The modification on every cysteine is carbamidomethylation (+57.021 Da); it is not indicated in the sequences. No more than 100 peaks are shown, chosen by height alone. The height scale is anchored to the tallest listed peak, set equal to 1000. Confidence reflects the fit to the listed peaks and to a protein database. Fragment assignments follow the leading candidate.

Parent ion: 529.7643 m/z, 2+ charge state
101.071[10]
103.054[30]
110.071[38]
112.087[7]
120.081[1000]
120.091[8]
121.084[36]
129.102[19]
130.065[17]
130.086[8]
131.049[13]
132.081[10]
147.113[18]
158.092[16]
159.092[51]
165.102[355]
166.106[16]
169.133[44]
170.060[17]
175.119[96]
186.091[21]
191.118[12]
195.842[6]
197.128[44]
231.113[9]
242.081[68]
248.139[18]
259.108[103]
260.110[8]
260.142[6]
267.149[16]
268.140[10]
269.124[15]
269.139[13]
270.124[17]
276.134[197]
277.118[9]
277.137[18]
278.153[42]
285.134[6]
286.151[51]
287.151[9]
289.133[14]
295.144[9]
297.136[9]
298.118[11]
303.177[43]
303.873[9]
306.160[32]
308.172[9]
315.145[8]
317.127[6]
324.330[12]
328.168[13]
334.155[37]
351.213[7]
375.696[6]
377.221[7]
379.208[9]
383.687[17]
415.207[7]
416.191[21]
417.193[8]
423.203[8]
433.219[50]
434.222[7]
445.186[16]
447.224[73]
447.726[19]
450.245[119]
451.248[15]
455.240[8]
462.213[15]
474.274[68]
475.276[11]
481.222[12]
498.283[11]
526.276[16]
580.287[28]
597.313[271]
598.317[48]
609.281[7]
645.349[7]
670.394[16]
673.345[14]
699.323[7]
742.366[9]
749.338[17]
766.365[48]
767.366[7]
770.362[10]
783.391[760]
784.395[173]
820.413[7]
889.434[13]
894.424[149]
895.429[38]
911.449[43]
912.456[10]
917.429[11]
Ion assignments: y(1) 175.119 | y(2) 303.177 | y(3) 450.245 | y(4) 597.313 | y(5) 783.391 | y(6) 911.449 | b(2) 276.134 | b(3) 462.213 | b(4) 609.281 | y(1)-NH3 158.092 | y(2)-NH3 286.151 | y(3)-NH3 433.219 | y(4)-NH3 580.287 | y(5)-NH3 766.365 | y(5)-NH3^2+ 383.687 | y(6)-NH3 894.424 | b(2)-NH3 259.108 | b(3)-NH3 445.186 | a(2) 248.139 | FF-CO internal 267.149 | QW-CO internal 287.151 | FF internal 295.144 | WF-CO internal 306.160 | QW internal 315.145 | WF internal 334.155 | FFQ internal 423.203 | WFF internal 481.222 | Q immonium 101.071 | R-NH3 immonium 112.087 | F immonium 120.081 | W immonium 159.092 | F immonium 13C 121.084 | b(2)-NH3 13C 260.110 | b(2) 13C 277.137 | y(3)-NH3 13C 434.222 | y(3) 13C 451.248 | y(4) 13C 598.317 | y(5)-NH3 13C 767.366 | y(5) 13C 784.395 | y(6)-NH3 13C 895.429 | y(6) 13C 912.456
Assignment: FQWFFQR 99%
Molecular formula: C54H67N13O10
Calculated mass: 1057.5134 Da
Explained intensity: 73%
Backbone bonds with an ion: 6 of 6
Species: Homo sapiens
Observed mass: 1057.514 Da
Order not fixed by the main ion series: none

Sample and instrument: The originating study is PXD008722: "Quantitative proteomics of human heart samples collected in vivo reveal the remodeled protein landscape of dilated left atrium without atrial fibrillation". Sample organism: Homo sapiens. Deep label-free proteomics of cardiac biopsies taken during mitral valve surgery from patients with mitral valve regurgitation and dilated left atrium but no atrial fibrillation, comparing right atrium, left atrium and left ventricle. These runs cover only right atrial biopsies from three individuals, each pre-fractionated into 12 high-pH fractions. Recorded for this sample: material: right atrium biopsy; clinical group: mitral valve regurgitation; fraction: 7. Enzyme used for proteolysis: trypsin. Instrument = Q Exactive; fragmentation = HCD.